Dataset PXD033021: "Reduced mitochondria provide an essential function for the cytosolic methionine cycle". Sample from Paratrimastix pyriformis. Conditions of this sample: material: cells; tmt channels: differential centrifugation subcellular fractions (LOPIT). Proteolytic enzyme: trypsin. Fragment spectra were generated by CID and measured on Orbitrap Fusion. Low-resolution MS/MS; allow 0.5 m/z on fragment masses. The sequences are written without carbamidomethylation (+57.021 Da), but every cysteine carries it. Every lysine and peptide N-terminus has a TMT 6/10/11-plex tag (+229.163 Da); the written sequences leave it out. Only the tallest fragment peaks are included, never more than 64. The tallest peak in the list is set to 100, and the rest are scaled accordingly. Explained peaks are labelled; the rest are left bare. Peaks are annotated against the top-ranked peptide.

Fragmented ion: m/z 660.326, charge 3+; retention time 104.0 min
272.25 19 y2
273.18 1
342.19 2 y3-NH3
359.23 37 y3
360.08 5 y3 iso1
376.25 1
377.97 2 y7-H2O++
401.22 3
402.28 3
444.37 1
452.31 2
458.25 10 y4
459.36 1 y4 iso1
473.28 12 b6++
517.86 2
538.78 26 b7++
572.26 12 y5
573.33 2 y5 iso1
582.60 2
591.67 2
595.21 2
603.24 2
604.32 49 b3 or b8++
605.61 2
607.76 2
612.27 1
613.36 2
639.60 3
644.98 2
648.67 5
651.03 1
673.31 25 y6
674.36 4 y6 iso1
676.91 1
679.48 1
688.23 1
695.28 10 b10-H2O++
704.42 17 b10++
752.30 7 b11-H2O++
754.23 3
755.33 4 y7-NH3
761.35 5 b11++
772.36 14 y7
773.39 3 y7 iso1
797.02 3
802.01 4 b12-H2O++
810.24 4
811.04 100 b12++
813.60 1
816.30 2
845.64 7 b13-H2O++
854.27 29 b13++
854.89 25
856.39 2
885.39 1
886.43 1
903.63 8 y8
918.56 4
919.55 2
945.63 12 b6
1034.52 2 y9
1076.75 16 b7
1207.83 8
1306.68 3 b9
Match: TLCPDEMMVTNVSPR
Chance of being right: 0.99
Other candidates: nothing close
Modified residues: only the fixed ones | Chemical formula: C79[13C]4H140N21[15N]O27S3 | Explained intensity: 82% | Bonds covered: 8 of 14 | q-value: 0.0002 | Protein match: dihydropyrimidine dehydrogenase (NADP(+)) (PAPYR_7651, A0ABQ8UI72) | Position in protein: 561-575 | Taxon: Paratrimastix pyriformis | Stretches of unproven order: T1-E6, P14-R15